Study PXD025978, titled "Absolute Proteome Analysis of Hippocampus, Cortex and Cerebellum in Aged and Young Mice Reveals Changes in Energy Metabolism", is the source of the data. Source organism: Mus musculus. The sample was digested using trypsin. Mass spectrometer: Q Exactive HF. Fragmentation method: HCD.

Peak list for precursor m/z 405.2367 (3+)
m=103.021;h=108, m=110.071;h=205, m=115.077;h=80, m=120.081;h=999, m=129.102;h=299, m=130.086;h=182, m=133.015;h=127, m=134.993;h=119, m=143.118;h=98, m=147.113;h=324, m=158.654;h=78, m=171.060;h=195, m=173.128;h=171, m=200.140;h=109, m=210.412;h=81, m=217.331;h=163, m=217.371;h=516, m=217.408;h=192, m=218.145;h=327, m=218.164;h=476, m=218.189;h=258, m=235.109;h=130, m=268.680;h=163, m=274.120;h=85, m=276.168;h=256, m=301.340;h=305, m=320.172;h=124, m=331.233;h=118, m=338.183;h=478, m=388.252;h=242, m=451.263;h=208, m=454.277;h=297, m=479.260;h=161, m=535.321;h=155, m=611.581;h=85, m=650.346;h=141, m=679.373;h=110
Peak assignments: 147.11 is y1 +K; 218.15 is y2 +A; 331.23 is y3 +L; 388.25 is y4 +G; 535.32 is y5 +F; 650.35 is y6 +D; 338.18 is b3 +SIH; 451.26 is b4 +I; 679.37 is b6 +ID; 129.10 is y1-H2O; 130.09 is y1-NH3; 200.14 is y2-H2O; 320.17 is b3-H2O; 173.13 is a2; 479.26 is internal-HIID; 110.07 is immonium H; 120.08 is immonium F
Ranking:
* SIHIIDFGLAK | secure, 99%
Modifications: none; Theoretical neutral mass: 1212.6867 Da; Precursor error: +1.3 ppm; Cleavages seen: 8 of 10; Protein: Casein kinase I isoform gamma-2 (Csnk1g2, Q8BVP5); Position in protein: 183-193; Organism: Mus musculus; Neutral mass: 1212.688 Da; Peptide ends: one end was not made by the enzyme; Order not fixed by the main ion series: S1-H3